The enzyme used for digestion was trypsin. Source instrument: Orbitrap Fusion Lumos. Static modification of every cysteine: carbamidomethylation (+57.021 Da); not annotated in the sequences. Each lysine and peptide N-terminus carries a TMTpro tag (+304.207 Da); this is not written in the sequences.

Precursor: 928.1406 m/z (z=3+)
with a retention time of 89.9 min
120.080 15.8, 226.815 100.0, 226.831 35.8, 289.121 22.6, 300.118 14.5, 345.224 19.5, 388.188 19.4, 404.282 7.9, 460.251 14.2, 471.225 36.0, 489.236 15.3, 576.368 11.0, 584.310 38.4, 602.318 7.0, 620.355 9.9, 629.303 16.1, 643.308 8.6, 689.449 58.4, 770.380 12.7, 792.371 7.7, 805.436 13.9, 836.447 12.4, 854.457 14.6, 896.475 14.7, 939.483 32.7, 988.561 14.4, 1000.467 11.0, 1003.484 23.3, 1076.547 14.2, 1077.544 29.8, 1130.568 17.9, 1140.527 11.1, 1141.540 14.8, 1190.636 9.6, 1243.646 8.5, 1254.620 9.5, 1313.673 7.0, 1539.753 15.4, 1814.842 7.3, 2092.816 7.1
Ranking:
1. VTDFSFELPESLIAHYPMPER (confidence 0.90)
PTMs: only the fixed ones
Molecular formula: C122[13C]7H193N27[15N]2O37S
Theoretical neutral mass: 2781.4008 Da
Bonds covered: 9 of 20
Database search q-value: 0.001
Precursor neutral mass: 2781.400 Da
Order taken from the database: T2-D3, F4-S5, F6-E7, P9-E10, S11-I13, A14-H15, P17-R21
Explained peaks: b16++ 1077.544, b7 1130.568, y5 629.303, imm F 120.080, y13 1539.753, b5 854.457, y13++ 770.380, b5-H2O 836.447, y8 1000.467, b3 620.355, b8 1243.646, b1 404.282, y6 792.371, y11 1313.673